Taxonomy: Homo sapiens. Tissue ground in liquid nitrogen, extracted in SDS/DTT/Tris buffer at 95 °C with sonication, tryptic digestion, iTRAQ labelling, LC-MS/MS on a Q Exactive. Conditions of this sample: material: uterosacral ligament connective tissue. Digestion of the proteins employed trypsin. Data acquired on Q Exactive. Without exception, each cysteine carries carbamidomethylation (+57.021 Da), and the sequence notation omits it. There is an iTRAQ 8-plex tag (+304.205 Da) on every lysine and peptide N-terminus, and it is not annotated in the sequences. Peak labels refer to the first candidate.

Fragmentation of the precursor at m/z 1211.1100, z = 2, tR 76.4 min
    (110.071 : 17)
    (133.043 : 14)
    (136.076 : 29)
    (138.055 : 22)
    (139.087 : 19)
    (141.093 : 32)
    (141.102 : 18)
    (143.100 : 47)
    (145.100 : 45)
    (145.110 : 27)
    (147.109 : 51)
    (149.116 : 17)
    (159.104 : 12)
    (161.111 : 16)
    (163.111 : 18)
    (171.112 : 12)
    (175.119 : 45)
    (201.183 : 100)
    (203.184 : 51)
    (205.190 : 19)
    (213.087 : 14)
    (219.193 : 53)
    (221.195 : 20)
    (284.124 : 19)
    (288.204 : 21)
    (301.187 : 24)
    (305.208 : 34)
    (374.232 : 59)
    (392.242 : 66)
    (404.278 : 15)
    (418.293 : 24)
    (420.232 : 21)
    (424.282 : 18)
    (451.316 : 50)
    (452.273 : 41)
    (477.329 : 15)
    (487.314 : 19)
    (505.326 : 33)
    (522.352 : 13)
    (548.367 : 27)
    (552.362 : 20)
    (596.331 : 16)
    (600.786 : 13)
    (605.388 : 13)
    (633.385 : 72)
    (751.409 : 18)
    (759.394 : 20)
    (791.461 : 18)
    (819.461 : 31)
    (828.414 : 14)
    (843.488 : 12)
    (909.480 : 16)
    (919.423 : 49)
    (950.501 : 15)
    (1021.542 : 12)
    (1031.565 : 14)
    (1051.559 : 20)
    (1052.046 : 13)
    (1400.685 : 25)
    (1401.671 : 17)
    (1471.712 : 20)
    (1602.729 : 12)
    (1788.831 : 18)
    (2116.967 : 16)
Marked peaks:
imm Y: 136.076
y(1): 175.119
b(1): 392.242
a(2): 477.329
b(2)-H2O: 487.314
b(2): 505.326
a(3): 605.388
b(3): 633.385
y(6): 751.409
b(4): 819.461
b(5): 950.501
b(6): 1021.542
y(13): 1400.685
y(14): 1471.712
y(15): 1602.729
y(16): 1788.831
ID: SLQWMAGGTFTGEALQYTR
Posterior probability: 0.90
Elemental formula: C101[13C]7H165N28[15N]O32S | Calculated monoisotopic mass: 2420.2101 Da | Error: -1.9 ppm | Share of listed intensity explained: 26% | Bond coverage: 8 of 18 | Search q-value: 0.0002 | Protein match: Collagen alpha-1(VI) chain (COL6A1, P12109) | Position in protein: 693-711 | Precursor neutral mass: 2420.205 Da